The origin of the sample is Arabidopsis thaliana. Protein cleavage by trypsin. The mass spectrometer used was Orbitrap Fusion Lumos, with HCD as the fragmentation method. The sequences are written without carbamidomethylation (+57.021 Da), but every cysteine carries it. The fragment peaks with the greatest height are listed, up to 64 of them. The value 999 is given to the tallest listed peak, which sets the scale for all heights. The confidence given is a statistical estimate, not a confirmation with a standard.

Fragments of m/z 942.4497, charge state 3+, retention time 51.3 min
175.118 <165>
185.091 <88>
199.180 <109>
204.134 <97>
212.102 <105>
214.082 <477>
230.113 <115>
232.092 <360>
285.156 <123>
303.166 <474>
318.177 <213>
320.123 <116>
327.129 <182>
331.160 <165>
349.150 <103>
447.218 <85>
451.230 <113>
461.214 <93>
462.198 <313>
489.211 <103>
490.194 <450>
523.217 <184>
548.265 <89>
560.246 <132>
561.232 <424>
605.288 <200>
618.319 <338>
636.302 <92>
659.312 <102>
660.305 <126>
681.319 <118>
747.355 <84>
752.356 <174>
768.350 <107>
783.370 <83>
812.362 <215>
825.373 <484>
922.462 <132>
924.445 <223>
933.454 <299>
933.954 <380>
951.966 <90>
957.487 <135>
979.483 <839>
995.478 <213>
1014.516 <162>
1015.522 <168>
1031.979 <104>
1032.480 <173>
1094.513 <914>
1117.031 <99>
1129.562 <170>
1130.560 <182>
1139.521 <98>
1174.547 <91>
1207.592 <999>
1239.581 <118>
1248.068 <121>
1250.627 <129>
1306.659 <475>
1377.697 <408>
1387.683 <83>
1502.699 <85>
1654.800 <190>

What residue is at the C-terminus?
K, that is, lysine.

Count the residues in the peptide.
28 amino acid residues.

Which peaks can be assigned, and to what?
y2 +GK at 204.134 | y3 +N at 318.177 | y4 +E at 447.218 | y5 +T at 548.265 | y6 +G at 605.288 | y7 +Y at 768.350 | y8 +G at 825.373 | y9 +V at 924.445 | y10 +A at 995.478 | y13 +GVV at 1250.627 | y14 +H at 1387.683 | y19++ at 951.966 | y20++ +C at 1031.979 | y22++ +GL at 1117.031 | y23++ +D at 1174.547 | y24++ +F at 1248.068 | b3 +SSG at 232.092 | b4 +V at 331.160 | b23++ at 1139.521 | b3-H2O at 214.082 | a4 at 303.166 | internal FDG at 320.123 | y20++ isotope at 1032.480

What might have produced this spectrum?
#1 SSGVFDGLCGTELDHGVVAVGYGTENGK	0.90

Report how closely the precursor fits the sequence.
Theoretical m/z = 942.4397, thus error = +10.6 ppm.

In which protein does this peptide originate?
Probable cysteine protease RD21B (RD21B, Q9FMH8), residues 284 to 311 (shared; other genes: 2).

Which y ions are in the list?
y2, y3, y4, y5, y6, y7, y8, y9, y10, y13, y14, y19, y20, y22, y23 and y24.

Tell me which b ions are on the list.
b3, b4 and b23.